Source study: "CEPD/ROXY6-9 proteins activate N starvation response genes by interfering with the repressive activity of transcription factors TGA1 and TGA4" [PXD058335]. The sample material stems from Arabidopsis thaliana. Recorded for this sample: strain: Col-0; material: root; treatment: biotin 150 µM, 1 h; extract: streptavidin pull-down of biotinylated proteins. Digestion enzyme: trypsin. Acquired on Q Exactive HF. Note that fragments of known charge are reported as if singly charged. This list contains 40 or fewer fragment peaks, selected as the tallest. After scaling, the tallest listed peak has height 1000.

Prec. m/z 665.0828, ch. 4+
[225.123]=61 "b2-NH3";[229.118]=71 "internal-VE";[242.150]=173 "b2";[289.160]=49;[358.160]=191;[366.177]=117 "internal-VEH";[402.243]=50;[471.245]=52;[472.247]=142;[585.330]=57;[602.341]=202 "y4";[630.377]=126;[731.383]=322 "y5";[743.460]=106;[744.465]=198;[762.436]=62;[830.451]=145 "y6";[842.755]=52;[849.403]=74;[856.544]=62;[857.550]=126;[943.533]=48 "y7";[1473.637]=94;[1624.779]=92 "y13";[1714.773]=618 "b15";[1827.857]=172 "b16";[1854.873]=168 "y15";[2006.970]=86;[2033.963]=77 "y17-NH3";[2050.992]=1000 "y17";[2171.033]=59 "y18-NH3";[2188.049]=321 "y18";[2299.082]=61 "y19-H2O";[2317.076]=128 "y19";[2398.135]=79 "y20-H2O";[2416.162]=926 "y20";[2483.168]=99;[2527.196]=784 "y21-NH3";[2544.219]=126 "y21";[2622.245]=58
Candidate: LQVEHPVTEMIVGQDLVEWQIR, carrying a calcium ion in place of two protons (+37.947 Da) at an undetermined site
Confidence: 90%
Also possible: none in contention